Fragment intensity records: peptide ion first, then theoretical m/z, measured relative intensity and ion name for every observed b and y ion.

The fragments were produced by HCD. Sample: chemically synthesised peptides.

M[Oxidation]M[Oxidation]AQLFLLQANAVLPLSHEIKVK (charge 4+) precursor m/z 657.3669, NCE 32
- 147.113  159 = y_1
- 295.078  73 = b_2
- 366.115  71 = b_3
- 374.276  74 = y_3
- 487.360  49 = y_4
- 494.174  221 = b_4
- 525.819  485 = y_9^2
- 582.361  331 = y_10^2
- 607.258  619 = b_5
- 631.895  189 = y_11^2
- 667.414  135 = y_12^2
- 724.435  308 = y_13^2
- 753.462  78 = y_6
- 754.326  680 = b_6
- 759.954  301 = y_14^2
- 823.983  269 = y_15^2
- 840.494  145 = y_7
- 867.410  619 = b_7
- 880.525  140 = y_16^2
- 980.494  124 = b_8
- 1050.631  999 = y_9
- 1163.715  333 = y_10
- 1262.783  80 = y_11

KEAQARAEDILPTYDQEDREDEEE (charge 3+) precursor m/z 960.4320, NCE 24
- 148.060  88 = y_1
- 258.145  12 = b_2
- 277.103  47 = y_2
- 329.182  7 = b_3
- 406.146  19 = y_3
- 442.733  27 = b_8^2
- 500.246  259 = b_9^2
- 521.173  12 = y_4
- 556.788  419 = b_10^2
- 613.330  999 = b_11^2
- 661.857  81 = b_12^2
- 684.379  14 = b_6
- 712.381  108 = b_13^2
- 728.771  10 = y_11^2
- 793.912  68 = b_14^2
- 806.316  52 = y_6
- 827.821  669 = y_13^2
- 851.426  86 = b_15^2
- 884.363  76 = y_14^2
- 915.455  33 = b_16^2
- 921.343  53 = y_7
- 979.976  38 = b_17^2
- 999.485  51 = b_9
- 1037.490  25 = b_18^2
- 1050.386  41 = y_8
- 1112.569  82 = b_10
- 1115.540  13 = b_19^2
- 1178.444  51 = y_9
- 1180.062  21 = b_20^2
- 1212.028  6 = y_20^2
- 1225.654  261 = b_11
- 1237.575  39 = b_21^2
- 1276.057  7 = y_21^2
- 1293.471  58 = y_10
- 1302.096  61 = b_22^2
- 1311.576  37 = y_22^2
- 1366.618  28 = b_23^2
- 1376.097  37 = y_23^2
- 1456.535  12 = y_11

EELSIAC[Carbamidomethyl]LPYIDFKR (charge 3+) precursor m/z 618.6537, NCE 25
- 175.119  20 = y_1
- 225.645  5 = y_3^2
- 259.092  188 = b_2
- 283.158  6 = y_4^2
- 303.214  9 = y_2
- 339.700  7 = y_5^2
- 372.177  39 = b_3
- 421.232  6 = y_6^2
- 450.282  27 = y_3
- 459.209  18 = b_4
- 469.758  238 = y_7^2
- 526.300  113 = y_8^2
- 565.309  54 = y_4
- 572.293  6 = b_5
- 606.316  248 = y_9^2
- 641.834  999 = y_10^2
- 643.330  11 = b_6
- 678.393  47 = y_5
- 698.376  366 = y_11^2
- 741.892  553 = y_12^2
- 798.434  288 = y_13^2
- 803.360  13 = b_7
- 841.457  37 = y_6
- 862.956  13 = y_14^2
- 916.444  5 = b_8
- 938.509  524 = y_7
- 1051.594  56 = y_8
- 1211.624  19 = y_9
- 1282.661  12 = y_10

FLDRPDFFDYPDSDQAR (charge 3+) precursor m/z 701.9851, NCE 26
- 175.119  13 = y_1
- 246.156  13 = y_2
- 261.160  38 = b_2
- 372.687  4 = b_6^2
- 374.215  57 = y_3
- 376.187  6 = b_3
- 394.680  814 = y_7^2
- 446.222  33 = b_7^2
- 476.212  149 = y_8^2
- 489.242  30 = y_4
- 519.756  32 = b_8^2
- 532.288  33 = b_4
- 576.274  175 = y_5
- 577.269  247 = b_9^2
- 607.260  2 = y_10^2
- 629.341  2 = b_5
- 658.801  76 = b_10^2
- 691.301  229 = y_6
- 707.327  6 = b_11^2
- 744.367  62 = b_6
- 786.834  3 = y_13^2
- 788.353  999 = y_7
- 864.884  7 = y_14^2
- 891.436  105 = b_7
- 922.398  61 = y_15^2
- 951.417  79 = y_8
- 978.940  17 = y_16^2
- 1038.504  49 = b_8
- 1066.444  66 = y_9
- 1153.531  503 = b_9
- 1213.512  8 = y_10
- 1316.595  219 = b_10

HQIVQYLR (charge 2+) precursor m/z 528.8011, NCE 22
- 175.119  73 = y_1
- 266.125  765 = b_2
- 288.203  13 = y_2
- 379.209  184 = b_3
- 451.266  193 = y_3
- 460.272  250 = y_7^2
- 478.277  67 = b_4
- 579.325  150 = y_4
- 606.336  39 = b_5
- 678.393  310 = y_5
- 769.399  20 = b_6
- 791.477  999 = y_6
- 882.483  65 = b_7
- 919.536  612 = y_7

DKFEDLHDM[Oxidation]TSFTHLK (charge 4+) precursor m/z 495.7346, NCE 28
- 147.113  340 = y_1
- 199.132  98 = y_3^2
- 244.129  295 = b_2
- 249.655  140 = y_4^2
- 260.197  231 = y_2
- 323.190  296 = y_5^2
- 366.706  41 = y_6^2
- 391.198  190 = b_3
- 397.256  382 = y_3
- 416.845  51 = b_10^3
- 443.209  386 = b_7^2
- 445.856  51 = b_11^3
- 449.224  960 = y_11^3
- 490.747  45 = y_8^2
- 498.303  979 = y_4
- 500.722  189 = b_8^2
- 520.240  116 = b_4
- 548.261  143 = y_9^2
- 574.240  323 = b_9^2
- 574.247  323 = b_14^3
- 579.603  657 = y_14^3
- 616.790  251 = y_10^2
- 622.301  108 = y_15^3
- 624.764  278 = b_10^2
- 635.267  609 = b_5
- 645.372  999 = y_5
- 668.280  201 = b_11^2
- 673.332  105 = y_11^2
- 730.846  395 = y_12^2
- 732.404  288 = y_6
- 741.814  57 = b_12^2
- 748.351  68 = b_6
- 795.367  259 = y_13^2
- 833.452  79 = y_7

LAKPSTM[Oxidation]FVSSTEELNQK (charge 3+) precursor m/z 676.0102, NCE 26
- 147.113  46 = y_1
- 185.128  89 = b_2
- 275.171  41 = y_2
- 313.223  50 = b_3
- 373.199  198 = b_7^2
- 389.214  178 = y_3
- 431.219  33 = y_7^2
- 446.733  306 = b_8^2
- 474.735  33 = y_8^2
- 496.268  106 = b_9^2
- 502.298  123 = y_4
- 518.251  34 = y_9^2
- 539.784  86 = b_10^2
- 567.786  17 = y_10^2
- 598.356  29 = b_6
- 631.341  178 = y_5
- 745.391  275 = b_7
- 760.384  221 = y_6
- 762.866  15 = b_14^2
- 857.404  64 = y_15^2
- 861.431  196 = y_7
- 876.430  15 = b_16^2
- 892.460  377 = b_8
- 921.451  61 = y_16^2
- 948.463  303 = y_8
- 956.970  66 = y_17^2
- 991.528  111 = b_9
- 1035.495  999 = y_9
- 1078.560  48 = b_10
- 1134.564  91 = y_10
- 1281.632  29 = y_11

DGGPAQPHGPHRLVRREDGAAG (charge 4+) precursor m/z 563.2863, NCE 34
- 147.076  12 = y_2
- 173.056  186 = b_2
- 230.077  70 = b_3
- 327.130  13 = b_4
- 398.167  25 = b_5
- 478.596  13 = y_13^3
- 497.603  33 = y_14^3
- 526.226  14 = b_6
- 526.239  14 = b_11^2
- 543.289  88 = y_15^3
- 575.640  999 = y_16^3
- 604.289  13 = b_12^2
- 618.326  227 = y_17^3
- 642.005  469 = y_18^3
- 674.356  598 = y_19^3
- 693.363  287 = y_20^3
- 710.366  14 = b_14^2
- 712.370  135 = y_21^3
- 717.390  21 = y_13^2
- 745.900  40 = y_14^2
- 814.430  23 = y_15^2
- 862.956  62 = y_16^2

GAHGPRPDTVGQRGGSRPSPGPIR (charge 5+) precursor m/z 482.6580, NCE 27
- 129.066  122 = b_2
- 175.119  235 = y_1
- 266.125  724 = b_3
- 270.169  77 = y_5^2
- 288.654  166 = b_6^2
- 323.146  216 = b_4
- 394.694  205 = b_8^2
- 442.277  64 = y_4
- 443.897  63 = b_13^3
- 445.217  68 = b_9^2
- 474.596  160 = y_14^3
- 494.752  52 = b_10^2
- 507.618  73 = y_15^3
- 539.330  306 = y_5
- 540.799  278 = y_11^2
- 541.301  999 = y_16^3
- 562.956  96 = b_17^3
- 579.643  82 = y_17^3
- 611.994  502 = y_18^3
- 675.676  176 = b_21^3
- 723.415  58 = y_7

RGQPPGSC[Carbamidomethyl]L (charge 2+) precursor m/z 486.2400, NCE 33
- 132.102  244 = y_1
- 214.130  78 = b_2
- 220.124  115 = b_4^2
- 268.651  77 = b_5^2
- 292.133  300 = y_2
- 297.161  84 = b_6^2
- 340.677  38 = b_7^2
- 342.188  999 = b_3
- 379.165  27 = y_3
- 439.241  159 = b_4
- 533.239  159 = y_5
- 536.294  32 = b_5
- 593.315  310 = b_6
- 630.292  285 = y_6
- 680.347  414 = b_7
- 840.378  149 = b_8